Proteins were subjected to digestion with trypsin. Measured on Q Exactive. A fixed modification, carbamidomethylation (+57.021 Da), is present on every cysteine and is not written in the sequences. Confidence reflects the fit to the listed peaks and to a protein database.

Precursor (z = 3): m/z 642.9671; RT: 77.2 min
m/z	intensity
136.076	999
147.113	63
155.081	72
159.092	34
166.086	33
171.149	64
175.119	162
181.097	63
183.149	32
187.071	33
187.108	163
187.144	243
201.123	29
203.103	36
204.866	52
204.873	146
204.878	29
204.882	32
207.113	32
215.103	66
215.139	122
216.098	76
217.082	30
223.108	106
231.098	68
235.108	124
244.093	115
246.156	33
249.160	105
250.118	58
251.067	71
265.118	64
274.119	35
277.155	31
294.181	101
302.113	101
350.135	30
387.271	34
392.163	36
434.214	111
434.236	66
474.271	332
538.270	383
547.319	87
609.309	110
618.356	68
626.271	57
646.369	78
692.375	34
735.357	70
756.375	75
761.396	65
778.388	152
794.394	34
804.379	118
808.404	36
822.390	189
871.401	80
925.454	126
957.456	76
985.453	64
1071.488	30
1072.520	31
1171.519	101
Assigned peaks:
147.113 y1
294.181 y2
538.270 y4
609.309 y5
756.375 y6
871.401 y7
434.214 b3
735.357 b6
822.390 b7
985.453 b8
1171.519 b10
277.155 y2-NH3
474.271 y4-CH4SO
692.375 y6-CH4SO
804.379 b7-H2O
250.118 a2
794.394 a7
957.456 a8
155.081 PG internal
187.071 AD internal
207.113 FS-CO internal
235.108 FS internal
350.135 YAD internal
392.163 PM[Oxidation]F internal
136.076 Imm-Y
Sequence: NYRPGFSYADFAPM[Oxidation]FK - 99%
Elemental formula: C91H123N21O24S | Precursor error: +1.3 ppm | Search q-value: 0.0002 | Precursor neutral mass: 1925.879 Da | Stretches of unproven order: N1-R3, P4-F6, P13-M14